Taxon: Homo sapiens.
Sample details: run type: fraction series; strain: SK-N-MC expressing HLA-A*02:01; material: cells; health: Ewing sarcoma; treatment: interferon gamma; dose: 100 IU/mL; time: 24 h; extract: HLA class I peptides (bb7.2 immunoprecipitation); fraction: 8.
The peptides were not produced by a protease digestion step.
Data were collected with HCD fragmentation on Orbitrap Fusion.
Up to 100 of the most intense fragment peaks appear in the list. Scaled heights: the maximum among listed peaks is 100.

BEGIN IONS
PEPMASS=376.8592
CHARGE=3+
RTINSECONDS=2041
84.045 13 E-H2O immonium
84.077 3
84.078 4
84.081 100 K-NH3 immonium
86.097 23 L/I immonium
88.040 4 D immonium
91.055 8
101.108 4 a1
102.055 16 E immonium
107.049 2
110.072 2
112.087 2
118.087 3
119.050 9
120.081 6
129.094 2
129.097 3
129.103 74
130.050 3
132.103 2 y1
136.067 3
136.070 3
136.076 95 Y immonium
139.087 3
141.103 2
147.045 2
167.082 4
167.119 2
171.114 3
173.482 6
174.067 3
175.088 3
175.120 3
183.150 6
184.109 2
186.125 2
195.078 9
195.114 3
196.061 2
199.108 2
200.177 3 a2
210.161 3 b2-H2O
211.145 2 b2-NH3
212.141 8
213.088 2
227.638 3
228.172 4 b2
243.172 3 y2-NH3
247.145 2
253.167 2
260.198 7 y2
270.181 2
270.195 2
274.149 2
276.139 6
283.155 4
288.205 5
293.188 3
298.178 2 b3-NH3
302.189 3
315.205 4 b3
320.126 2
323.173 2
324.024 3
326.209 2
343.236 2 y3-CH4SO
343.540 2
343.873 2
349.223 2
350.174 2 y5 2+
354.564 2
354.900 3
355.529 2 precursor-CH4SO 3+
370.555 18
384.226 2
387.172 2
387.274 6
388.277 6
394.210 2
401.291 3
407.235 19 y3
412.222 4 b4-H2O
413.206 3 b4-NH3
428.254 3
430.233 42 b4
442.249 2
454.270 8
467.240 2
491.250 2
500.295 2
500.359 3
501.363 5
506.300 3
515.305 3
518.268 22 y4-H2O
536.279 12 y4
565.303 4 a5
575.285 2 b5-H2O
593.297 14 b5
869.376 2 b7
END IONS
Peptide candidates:
  KVSDYEM(ox)KL, secure
Modified residues: oxidation on M7
Formula: C49H81N11O17S
Calculated monoisotopic mass: 1127.5533 Da
Error: +2.2 ppm
Backbone bonds with an ion: 7 of 8
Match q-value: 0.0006
Stretches of unproven order: K1-V2